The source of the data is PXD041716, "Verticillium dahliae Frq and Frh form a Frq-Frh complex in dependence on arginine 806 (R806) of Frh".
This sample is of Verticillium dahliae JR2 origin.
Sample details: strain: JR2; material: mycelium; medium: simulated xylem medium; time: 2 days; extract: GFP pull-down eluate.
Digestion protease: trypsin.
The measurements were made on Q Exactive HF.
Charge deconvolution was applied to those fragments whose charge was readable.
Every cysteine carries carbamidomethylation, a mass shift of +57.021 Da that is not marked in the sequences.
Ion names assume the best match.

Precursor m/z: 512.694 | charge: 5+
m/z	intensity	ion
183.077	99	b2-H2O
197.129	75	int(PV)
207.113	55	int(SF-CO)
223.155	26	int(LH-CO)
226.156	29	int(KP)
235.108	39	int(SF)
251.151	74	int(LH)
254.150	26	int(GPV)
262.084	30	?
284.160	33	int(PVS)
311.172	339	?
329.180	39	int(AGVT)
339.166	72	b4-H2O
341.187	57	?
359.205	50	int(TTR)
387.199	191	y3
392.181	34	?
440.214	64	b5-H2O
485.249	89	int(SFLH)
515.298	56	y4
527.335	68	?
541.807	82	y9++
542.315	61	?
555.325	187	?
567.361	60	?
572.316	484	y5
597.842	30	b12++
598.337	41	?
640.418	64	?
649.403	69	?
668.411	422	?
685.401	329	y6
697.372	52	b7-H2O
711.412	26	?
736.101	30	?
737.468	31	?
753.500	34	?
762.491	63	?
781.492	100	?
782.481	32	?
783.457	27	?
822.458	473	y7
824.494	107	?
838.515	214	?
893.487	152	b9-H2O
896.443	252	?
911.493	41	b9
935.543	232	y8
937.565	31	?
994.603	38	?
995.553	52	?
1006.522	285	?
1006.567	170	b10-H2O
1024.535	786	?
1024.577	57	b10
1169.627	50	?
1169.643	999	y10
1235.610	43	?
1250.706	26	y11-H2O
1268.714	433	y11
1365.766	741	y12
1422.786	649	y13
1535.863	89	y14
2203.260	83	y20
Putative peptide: EAGVTTRPVLLGPVSFLHLGKPDR [0.99]
Modified residues: none
Calculated monoisotopic mass: 2558.4333 Da
Explained intensity: 63%
Backbone bonds with an ion: 14 of 23
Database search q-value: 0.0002
From protein: 5-methyltetrahydropteroyltriglutamate--homocysteine S-methyltransferase (BJF96_g7492, A0A2J8FR33)
Taxon: Verticillium dahliae
Order taken from the database: E1-V4, T5-V9, P22-R24